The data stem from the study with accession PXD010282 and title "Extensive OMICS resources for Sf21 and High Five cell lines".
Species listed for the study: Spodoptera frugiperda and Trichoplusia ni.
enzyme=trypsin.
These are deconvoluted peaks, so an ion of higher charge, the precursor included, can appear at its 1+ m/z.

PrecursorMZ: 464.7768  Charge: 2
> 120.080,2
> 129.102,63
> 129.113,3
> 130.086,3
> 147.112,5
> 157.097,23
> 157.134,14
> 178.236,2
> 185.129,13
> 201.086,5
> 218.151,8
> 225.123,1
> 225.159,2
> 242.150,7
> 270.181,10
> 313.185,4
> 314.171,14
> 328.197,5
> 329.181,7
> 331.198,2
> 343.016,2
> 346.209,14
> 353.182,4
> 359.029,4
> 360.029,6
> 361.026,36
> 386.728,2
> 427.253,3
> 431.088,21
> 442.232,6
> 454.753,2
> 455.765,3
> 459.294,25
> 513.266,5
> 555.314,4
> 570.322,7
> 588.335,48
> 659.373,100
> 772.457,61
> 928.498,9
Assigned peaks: a2 at 129.10; y1-17 at 130.09; y1 at 147.11; b2 at 157.10; internal-LA-28 at 157.13; internal-LA at 185.13; internal-AE at 201.09; y2 at 218.15; internal-LQ at 242.15; b3 at 270.18; internal-LQA at 313.19; internal-LAE at 314.17; y3-18 at 328.20; y3-17 at 329.18; y3 at 346.21; y7^2 at 386.73; internal-LAEL at 427.25; internal-AELQ at 442.23; y4 at 459.29; y5-18 at 570.32; y5 at 588.34; y6 at 659.37; y7 at 772.46
Matches:
#1 GVLAELQAK: 99%
Modified residues: none; Calculated monoisotopic mass: 927.5389 Da; Share of listed intensity explained: 81%; Backbone bonds with an ion: 7 of 8